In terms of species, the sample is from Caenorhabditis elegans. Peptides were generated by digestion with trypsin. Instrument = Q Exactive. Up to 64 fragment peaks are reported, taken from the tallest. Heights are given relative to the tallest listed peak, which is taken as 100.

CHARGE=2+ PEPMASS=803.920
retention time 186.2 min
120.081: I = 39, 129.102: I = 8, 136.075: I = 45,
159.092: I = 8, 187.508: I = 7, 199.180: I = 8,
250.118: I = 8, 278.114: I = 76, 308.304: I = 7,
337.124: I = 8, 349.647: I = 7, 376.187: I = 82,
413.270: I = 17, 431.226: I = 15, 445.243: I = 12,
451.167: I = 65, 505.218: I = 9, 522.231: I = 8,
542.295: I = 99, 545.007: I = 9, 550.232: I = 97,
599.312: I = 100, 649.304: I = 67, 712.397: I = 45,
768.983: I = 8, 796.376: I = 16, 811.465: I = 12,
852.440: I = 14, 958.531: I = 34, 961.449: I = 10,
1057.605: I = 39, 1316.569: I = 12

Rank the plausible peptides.
(ac)-MYNVVFVLGPPGSGK
ID confidence: 99%

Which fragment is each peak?
- 120.081: immonium F
- 129.102: y1-H2O
- 136.075: immonium Y
- 250.118: internal YN-CO
- 278.114: internal YN
- 337.124: b2
- 445.243: y5
- 451.167: b3
- 542.295: y6
- 550.232: b4
- 599.312: y7
- 649.304: b5
- 712.397: y8
- 796.376: b6
- 811.465: y9
- 958.531: y10
- 1057.605: y11

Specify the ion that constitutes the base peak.
m/z 599.312 corresponds to y7, i.e. the last 7 residues (GPPGSGK), charge 1+.

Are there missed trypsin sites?
Zero.

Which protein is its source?
UMP-CMP kinase 1 (C29F7.3, O17622), residues 1 to 15.